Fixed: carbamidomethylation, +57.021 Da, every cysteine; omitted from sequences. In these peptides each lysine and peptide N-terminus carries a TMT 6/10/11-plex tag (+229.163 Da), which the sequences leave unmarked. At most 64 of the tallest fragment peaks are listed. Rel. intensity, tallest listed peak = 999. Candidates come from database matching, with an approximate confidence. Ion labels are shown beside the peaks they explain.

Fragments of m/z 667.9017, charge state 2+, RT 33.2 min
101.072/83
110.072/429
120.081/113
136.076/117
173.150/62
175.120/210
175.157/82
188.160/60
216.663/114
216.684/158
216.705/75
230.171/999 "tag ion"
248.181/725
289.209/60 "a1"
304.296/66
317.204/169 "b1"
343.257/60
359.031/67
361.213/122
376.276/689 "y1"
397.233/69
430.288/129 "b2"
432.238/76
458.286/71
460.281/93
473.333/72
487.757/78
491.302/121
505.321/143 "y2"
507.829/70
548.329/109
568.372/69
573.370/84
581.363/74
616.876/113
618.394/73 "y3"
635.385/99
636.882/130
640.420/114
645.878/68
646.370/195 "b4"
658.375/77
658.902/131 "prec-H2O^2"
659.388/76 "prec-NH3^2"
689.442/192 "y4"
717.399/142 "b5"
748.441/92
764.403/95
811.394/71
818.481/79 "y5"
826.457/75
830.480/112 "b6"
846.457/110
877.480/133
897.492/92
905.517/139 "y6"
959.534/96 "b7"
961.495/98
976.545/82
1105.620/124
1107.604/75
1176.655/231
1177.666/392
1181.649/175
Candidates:
  SLSEAIEK [secure]
PTMs: only the fixed ones
Molecular formula: C53[13C]8H105N11[15N]2O19
Error: +2.2 ppm
Cleavages seen: 7 of 7
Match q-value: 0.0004
From protein: Similar to CG31653-PA, isoform CRA_a (Bltp3b, A6IFS5)
Position in protein: 259-266
Measured neutral mass: 1333.789 Da
Stretches of unproven order: none

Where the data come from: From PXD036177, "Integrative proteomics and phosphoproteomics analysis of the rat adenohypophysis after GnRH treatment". The sample was taken from Rattus norvegicus. Sample conditions: material: adenohypophysis; multiplexed conditions: negative control and GnRH (gonadorelin) treated. The peptides result from digestion with trypsin. Instrument: Q Exactive HF (fragmentation by HCD).